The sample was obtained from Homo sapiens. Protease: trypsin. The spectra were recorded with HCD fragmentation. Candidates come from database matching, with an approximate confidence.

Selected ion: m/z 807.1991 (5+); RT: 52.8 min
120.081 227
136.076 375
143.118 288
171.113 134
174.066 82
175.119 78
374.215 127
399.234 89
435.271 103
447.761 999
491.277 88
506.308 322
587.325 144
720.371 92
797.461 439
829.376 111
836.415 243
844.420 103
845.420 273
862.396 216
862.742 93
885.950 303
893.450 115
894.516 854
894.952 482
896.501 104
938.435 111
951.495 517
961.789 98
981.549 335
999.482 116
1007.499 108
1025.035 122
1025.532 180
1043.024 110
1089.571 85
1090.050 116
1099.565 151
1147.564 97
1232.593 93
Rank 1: ALIHAPPQRPQDDYSVLFEDTSYADGYSPPLNVAQR picked at isotope +1 90%
Molecular formula: C180H268N48O58
Monoisotopic mass: 4029.9497 Da
Order not shown by the fragments: A1-H4, P6-D13, Y14-S15, E19-Y27, P30-L31, N32-V33, A34-Q35
Fragment annotation:
y1 175.119
y3 374.215
y5 587.325
y7 797.461
y7++ 399.234
y8 894.516
y8++ 447.761
y9 981.549
y9++ 491.277
b4 435.271
b5 506.308
b13++ 720.371
b15++ 845.420
b16++ 894.952
b17++ 951.495
b18++ 1025.035
b15-H2O++ 836.415
b16-H2O++ 885.950
b22-NH3++ 1232.593
internal-VA-CO 143.118
internal-VA 171.113
immonium F 120.081
immonium Y 136.076
b18++ 13C 1025.532